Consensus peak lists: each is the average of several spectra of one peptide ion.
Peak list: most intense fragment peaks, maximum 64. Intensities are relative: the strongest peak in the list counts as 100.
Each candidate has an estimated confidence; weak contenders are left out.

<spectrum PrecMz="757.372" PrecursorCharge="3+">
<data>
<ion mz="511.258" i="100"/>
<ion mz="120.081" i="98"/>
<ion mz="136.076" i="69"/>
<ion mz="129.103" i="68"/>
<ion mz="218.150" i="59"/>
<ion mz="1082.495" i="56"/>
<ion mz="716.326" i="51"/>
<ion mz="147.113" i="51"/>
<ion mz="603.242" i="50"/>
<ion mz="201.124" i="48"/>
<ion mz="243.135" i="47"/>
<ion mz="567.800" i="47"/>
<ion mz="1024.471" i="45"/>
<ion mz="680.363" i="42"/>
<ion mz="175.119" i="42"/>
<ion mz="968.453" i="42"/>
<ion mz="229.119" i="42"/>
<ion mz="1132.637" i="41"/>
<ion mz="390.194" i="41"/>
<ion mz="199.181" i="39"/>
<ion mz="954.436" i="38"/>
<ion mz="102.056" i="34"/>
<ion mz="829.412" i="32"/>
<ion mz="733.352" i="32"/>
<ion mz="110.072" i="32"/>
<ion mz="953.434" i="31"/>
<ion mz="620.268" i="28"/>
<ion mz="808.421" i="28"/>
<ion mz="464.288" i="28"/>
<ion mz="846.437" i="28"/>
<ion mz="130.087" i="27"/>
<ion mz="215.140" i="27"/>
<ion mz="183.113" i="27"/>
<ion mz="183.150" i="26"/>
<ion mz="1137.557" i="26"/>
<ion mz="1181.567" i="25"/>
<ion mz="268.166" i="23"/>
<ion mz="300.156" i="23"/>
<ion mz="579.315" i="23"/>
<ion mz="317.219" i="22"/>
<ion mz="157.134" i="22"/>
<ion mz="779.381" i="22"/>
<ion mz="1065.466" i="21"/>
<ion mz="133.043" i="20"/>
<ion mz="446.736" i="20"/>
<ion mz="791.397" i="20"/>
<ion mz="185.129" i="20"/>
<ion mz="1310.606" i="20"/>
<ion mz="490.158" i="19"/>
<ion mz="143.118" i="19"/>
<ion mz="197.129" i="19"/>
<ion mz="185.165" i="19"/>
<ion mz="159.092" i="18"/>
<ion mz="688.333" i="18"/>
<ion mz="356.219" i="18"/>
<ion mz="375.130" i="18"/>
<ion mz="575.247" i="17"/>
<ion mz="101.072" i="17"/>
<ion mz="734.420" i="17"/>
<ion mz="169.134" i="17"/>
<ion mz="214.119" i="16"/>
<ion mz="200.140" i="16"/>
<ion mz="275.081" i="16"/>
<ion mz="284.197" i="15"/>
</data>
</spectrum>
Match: IDGN[+0.9840]YGIILEVNC[+57.0215]QTDFVAK
Probability correct: 0.90
Next best: IDGNYGIILEVN[+0.9840]C[+57.0215]QTDFVAK (confidence 0.05)
Modified residues: deamidation on N4 and carbamidomethylation on C13
Intensity explained: 55%
Backbone bonds with an ion: 12 of 19
Source protein: Elongation factor Ts (tsf, P0A6P1)
Peaks accounted for, taking the likeliest candidate: 120.081 = immonium F, 136.076 = immonium Y, 129.103 = y(1)-H2O+, 218.150 = y(2)+, 1082.495 = y(9)+, 716.326 = b(7)-H2O+, 147.113 = y(1)+, 603.242 = b(6)-H2O+, 201.124 = a(2)+, 243.135 = LE internal, 680.363 = y(6)+, 968.453 = y(8)+, 229.119 = b(2)+, 102.056 = immonium E, 829.412 = b(8)-H2O+, 808.421 = y(7)+, 464.288 = y(4)+, 130.087 = y(1)-NH3+, 215.140 = LE-CO internal, 1181.567 = y(10)+, 579.315 = y(5)+, 317.219 = y(3)+, 1065.466 = y(9)-NH3+, 133.043 = immonium C(cam), 791.397 = y(7)-NH3+, 1310.606 = y(11)+, 356.219 = ILE internal, 101.072 = immonium Q, 214.119 = VN internal, 200.140 = y(2)-H2O+, 275.081 = NC[+57.0215] internal, 284.197 = GII internal

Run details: Sample organism: Escherichia coli. Tandem mass spectra were obtained by HCD.